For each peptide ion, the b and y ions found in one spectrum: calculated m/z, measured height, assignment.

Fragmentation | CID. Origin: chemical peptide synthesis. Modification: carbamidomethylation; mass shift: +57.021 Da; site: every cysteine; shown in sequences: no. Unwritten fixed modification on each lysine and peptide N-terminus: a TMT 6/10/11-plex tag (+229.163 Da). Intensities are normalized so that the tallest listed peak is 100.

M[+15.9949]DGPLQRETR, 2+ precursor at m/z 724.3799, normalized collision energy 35
276.167; 14 y2
377.206; 1 b1
405.209; 1 y3
478.767; 27 y8^2
492.233; 56 b2
536.281; 2 y9^2
637.324; 2 b9^2
646.307; 14 b4
689.369; 1 y5
956.527; 100 y8
1071.554; 2 y9
1172.593; 14 b8
1273.641; 2 b9

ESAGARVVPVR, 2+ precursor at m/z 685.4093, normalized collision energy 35
274.187; 1 y2
359.213; 16 b1
363.243; 1 y6^2
371.240; 15 y3
401.224; 8 b6^2
427.272; 2 y8^2
446.245; 6 b2
450.759; 3 b7^2
462.791; 4 y9^2
470.309; 8 y4
500.293; 14 b8^2
506.307; 100 y10^2
517.282; 6 b3
548.819; 8 b9^2
569.377; 11 y5
574.303; 5 b4
598.353; 27 b10^2
645.341; 10 b5
725.478; 2 y6
796.515; 2 y7
801.442; 10 b6
853.537; 4 y8
900.510; 5 b7
924.574; 4 y9
999.578; 21 b8
1011.606; 13 y10
1096.631; 2 b9
1195.700; 48 b10

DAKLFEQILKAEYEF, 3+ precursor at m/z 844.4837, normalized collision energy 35
416.234; 2 b2
517.326; 22 b5^2
645.877; 69 b7^2
702.419; 100 b8^2
758.961; 47 b9^2
773.492; 4 b3
886.576; 7 b4
937.590; 36 b10^2
973.108; 13 b11^2
1015.530; 49 y6
1033.645; 9 b5
1037.629; 24 b12^2
1058.608; 7 y13^2
1094.127; 18 y14^2
1119.161; 9 b13^2
1128.614; 56 y7
1162.687; 11 b6
1183.682; 4 b14^2
1241.698; 18 y8
1290.746; 9 b7
1369.756; 13 y9
1403.830; 7 b8
1498.799; 9 y10
1516.914; 7 b9
1645.867; 4 y11

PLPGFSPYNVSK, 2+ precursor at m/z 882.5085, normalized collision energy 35
327.223; 1 b1
376.276; 7 y1
440.307; 44 b2
463.308; 14 y2
537.360; 1 b3
562.376; 4 y3
594.381; 4 b4
662.859; 6 y10^2
676.419; 6 y4
741.450; 14 b5
828.482; 18 b6
839.482; 3 y5
936.535; 29 y6
1023.567; 18 y7
1088.598; 2 b8
1170.636; 5 y8
1202.641; 7 b9
1227.657; 6 y9
1301.709; 10 b10
1324.710; 100 y10
1388.741; 6 b11
1437.794; 5 y11

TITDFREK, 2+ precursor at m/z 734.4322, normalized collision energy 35
331.218; 5 b1
376.276; 9 y1
404.748; 10 y4^2
444.302; 5 b2
505.318; 5 y2
545.350; 3 b3
569.327; 1 y7^2
660.377; 96 b4
661.419; 37 y3
807.445; 4 b5
808.488; 100 y4
923.515; 3 y5
963.546; 2 b6
1024.562; 6 y6
1092.589; 5 b7
1137.646; 5 y7